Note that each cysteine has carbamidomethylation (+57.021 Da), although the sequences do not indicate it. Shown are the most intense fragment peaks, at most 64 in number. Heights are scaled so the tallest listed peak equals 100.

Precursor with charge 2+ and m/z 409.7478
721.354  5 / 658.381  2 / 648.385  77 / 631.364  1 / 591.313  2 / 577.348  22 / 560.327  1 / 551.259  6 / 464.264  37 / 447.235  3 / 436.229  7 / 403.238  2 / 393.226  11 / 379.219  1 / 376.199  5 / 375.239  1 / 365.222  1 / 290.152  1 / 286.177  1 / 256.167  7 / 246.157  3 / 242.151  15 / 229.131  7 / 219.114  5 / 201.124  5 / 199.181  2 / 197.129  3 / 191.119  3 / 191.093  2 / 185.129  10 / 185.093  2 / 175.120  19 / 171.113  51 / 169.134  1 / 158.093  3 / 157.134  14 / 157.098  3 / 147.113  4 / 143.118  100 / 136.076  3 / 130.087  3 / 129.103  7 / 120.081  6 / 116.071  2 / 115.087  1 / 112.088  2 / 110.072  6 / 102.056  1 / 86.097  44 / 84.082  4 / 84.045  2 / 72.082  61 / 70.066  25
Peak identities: 72.082 imm(V), 86.097 imm(L/I), 112.088 imm(R-17), 120.081 imm(F), 143.118 a2, 157.134 AL-28 internal, 158.093 y1-17, 171.113 b2, 175.120 y1, 185.129 AL internal, 191.119 AF-28 internal, 219.114 AF internal, 229.131 y2-17, 242.151 b3, 246.157 y2, 256.167 ALA internal, 290.152 AFA internal, 376.199 y3-17, 393.226 y3, 403.238 ALAF internal, 447.235 y4-17, 464.264 y4, 560.327 y5-17, 577.348 y5, 631.364 y6-17, 648.385 y6
Match: AVALAFAR
Assignment confidence: 99%
Modifications: none; Molecular formula: C38H63N11O9; Monoisotopic mass: 817.4810 Da; Backbone bonds with an ion: 6 of 7; Protein's organism: Streptomyces rimosus; Order taken from the database: A1-V2

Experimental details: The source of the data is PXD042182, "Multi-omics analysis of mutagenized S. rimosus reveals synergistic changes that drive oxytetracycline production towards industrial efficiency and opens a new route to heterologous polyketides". The biological material was derived from Streptomyces rimosus subsp. rimosus. Sample conditions: material: cells. Proteins were cut into peptides with trypsin. Instrument used: Q Exactive HF. Fragment peaks have been charge-reduced to 1+ wherever their charge could be determined.